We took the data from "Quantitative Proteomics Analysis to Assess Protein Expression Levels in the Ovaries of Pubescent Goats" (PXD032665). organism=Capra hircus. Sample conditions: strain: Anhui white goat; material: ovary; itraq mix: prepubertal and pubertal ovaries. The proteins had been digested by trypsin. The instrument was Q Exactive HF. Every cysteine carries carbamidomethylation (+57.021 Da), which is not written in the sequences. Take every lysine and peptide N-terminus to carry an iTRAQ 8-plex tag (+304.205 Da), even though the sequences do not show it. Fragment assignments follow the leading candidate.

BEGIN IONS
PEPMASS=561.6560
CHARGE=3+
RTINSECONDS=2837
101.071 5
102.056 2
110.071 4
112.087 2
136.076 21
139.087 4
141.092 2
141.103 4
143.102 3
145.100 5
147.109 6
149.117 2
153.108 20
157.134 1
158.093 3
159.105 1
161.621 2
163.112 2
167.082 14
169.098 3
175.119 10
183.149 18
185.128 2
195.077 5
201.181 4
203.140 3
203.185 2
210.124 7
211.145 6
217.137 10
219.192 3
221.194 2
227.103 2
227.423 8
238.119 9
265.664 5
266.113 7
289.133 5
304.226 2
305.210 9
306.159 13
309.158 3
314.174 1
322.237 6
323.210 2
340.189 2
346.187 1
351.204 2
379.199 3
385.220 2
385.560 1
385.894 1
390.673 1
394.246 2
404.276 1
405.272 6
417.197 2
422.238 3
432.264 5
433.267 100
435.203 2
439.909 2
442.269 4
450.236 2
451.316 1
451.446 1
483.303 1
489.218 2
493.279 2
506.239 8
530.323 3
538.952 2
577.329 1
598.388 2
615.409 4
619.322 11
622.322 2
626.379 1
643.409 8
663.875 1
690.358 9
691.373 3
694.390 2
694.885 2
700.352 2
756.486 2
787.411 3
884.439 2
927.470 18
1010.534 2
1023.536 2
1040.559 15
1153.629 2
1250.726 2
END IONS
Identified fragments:
101.071,immonium Q
102.056,immonium E
112.087,immonium R-NH3
139.087,int(S(-h2o)P-CO)
141.103,int(PA-CO)
157.134,int(LA-CO)
158.093,y(1)-NH3
167.082,int(S(-h2o)P)
169.098,int(PA)
175.119,y(1)
183.149,int(PL-CO)
185.128,int(LA)
211.145,int(PL)
238.119,int(AS(-h2o)P)
289.133,y(2)-NH3
305.210,cleaved tag
306.159,y(2)
351.204,int(LAS(-h2o)P)
385.220,y(11)+++
405.272,a(1)
417.197,y(3)-H2O
433.267,b(1)
435.203,y(3)
489.218,y(4)-NH3
506.239,y(4)
530.323,b(2)
577.329,y(11)++
615.409,a(3)
619.322,y(5)
626.379,b(3)-NH3
643.409,b(3)
690.358,y(6)
756.486,b(4)
787.411,y(7)
927.470,y(9)
1023.536,y(10)-NH3
1040.559,y(10)
1153.629,y(11)
Sequence: QPLLAS(-h2o)PALAEMR
Reliability: probable, 90%
Precursor error: -1.8 ppm; Explained intensity: 61%; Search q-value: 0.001; Residues the ladder does not order: A5-S6